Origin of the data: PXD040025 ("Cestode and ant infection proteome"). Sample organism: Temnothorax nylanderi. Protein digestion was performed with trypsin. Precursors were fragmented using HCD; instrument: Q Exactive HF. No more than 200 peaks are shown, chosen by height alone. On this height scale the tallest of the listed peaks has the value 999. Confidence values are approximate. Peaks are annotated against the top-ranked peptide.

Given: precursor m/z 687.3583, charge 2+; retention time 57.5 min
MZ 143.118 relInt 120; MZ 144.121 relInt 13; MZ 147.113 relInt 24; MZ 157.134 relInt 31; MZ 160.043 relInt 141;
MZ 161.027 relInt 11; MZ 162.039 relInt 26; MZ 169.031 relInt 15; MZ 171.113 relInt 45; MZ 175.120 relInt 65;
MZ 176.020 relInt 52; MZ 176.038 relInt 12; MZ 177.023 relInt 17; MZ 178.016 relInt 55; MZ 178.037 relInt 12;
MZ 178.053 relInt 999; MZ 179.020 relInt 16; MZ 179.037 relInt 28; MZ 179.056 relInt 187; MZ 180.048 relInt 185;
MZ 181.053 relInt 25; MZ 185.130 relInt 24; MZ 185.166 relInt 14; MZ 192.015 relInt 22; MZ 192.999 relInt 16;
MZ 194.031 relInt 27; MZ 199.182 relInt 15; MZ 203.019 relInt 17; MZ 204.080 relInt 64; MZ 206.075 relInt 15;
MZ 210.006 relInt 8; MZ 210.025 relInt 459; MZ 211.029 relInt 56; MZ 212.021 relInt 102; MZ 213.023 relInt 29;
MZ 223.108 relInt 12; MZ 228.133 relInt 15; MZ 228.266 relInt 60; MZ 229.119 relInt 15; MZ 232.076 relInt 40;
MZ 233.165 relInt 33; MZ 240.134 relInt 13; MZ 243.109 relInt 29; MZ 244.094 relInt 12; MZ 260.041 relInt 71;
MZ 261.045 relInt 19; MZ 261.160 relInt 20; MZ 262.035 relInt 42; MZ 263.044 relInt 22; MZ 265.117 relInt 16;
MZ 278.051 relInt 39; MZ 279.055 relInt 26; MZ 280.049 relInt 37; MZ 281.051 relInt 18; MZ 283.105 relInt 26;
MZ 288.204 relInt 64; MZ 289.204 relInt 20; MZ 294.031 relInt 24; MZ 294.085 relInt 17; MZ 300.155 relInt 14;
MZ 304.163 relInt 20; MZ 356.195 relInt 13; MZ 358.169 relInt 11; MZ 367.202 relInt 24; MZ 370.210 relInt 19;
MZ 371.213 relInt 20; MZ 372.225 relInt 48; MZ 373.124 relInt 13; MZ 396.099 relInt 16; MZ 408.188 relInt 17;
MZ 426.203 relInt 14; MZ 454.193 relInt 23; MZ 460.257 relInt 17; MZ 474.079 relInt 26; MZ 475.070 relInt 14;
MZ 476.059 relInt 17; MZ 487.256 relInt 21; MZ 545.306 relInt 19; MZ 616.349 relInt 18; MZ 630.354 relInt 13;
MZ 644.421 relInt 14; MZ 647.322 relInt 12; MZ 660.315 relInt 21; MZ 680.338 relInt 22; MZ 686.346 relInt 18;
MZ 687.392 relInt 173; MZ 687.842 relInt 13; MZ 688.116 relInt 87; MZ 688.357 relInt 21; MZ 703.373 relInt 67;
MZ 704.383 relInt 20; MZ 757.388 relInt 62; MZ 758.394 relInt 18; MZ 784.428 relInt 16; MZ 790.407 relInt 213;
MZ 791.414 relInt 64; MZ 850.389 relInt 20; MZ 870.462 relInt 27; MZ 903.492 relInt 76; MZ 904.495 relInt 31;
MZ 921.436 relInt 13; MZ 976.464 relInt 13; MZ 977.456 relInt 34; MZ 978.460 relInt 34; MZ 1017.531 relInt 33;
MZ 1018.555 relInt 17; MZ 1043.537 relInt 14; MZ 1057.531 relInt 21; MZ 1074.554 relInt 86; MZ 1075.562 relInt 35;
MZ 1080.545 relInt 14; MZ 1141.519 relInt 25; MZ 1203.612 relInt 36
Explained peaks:
m/z 790.407: y7
m/z 143.118: a2
m/z 1074.554: y10
m/z 903.492: y8
m/z 703.373: y6
m/z 175.120: y1
m/z 791.414: y7 isotope
m/z 171.113: b2
m/z 1203.612: y11
m/z 1075.562: y10 isotope
m/z 1017.531: y9
m/z 904.495: y8 isotope
m/z 454.193: b5-NH3
m/z 1057.531: y10-NH3
m/z 304.163: y2
m/z 545.306: y4
m/z 616.349: y5
m/z 300.155: b3
m/z 144.121: a2 isotope
Match: GLEGNLSSAQLER
Posterior probability: 99%
Monoisotopic mass: 1372.6947 Da
Explained intensity: 18%
Cleavages seen: 10 of 12
Order not fixed by the main ion series: G1-L2, Q10-L11